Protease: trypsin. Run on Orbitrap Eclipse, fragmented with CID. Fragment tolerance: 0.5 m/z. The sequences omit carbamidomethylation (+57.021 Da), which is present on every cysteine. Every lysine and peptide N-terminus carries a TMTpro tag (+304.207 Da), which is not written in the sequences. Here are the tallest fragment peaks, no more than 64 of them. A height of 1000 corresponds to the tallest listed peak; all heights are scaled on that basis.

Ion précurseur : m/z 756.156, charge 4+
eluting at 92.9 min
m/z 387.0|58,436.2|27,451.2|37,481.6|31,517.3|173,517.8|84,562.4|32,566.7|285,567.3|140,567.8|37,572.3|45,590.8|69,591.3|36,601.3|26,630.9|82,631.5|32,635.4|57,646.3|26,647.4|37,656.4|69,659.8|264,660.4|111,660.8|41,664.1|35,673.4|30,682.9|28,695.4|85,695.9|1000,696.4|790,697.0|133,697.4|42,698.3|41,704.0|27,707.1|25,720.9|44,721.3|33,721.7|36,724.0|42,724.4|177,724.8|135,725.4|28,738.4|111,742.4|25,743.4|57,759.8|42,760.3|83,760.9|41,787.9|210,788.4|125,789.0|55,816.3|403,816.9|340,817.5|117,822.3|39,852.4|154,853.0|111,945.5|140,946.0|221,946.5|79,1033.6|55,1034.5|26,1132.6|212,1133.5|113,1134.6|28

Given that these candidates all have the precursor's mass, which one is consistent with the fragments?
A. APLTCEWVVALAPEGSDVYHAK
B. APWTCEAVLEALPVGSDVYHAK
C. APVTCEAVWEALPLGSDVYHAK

APVTCEAVWEALPLGSDVYHAK, option C. Matched fragment ions of the b and y series: 8 for A, 8 for B and 17 for C.

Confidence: 99%
Assignments: 451.2 y1; 695.9 y10^2; 787.9 y12^2; 852.4 y13^2; 945.5 y14^2; 630.9 y14^3; 572.3 b3; 673.4 b4; 1033.6 b7; 1132.6 b8; 760.3 b11^2; 816.3 b12^2; 1034.5 b7 isotope; 1133.5 b8 isotope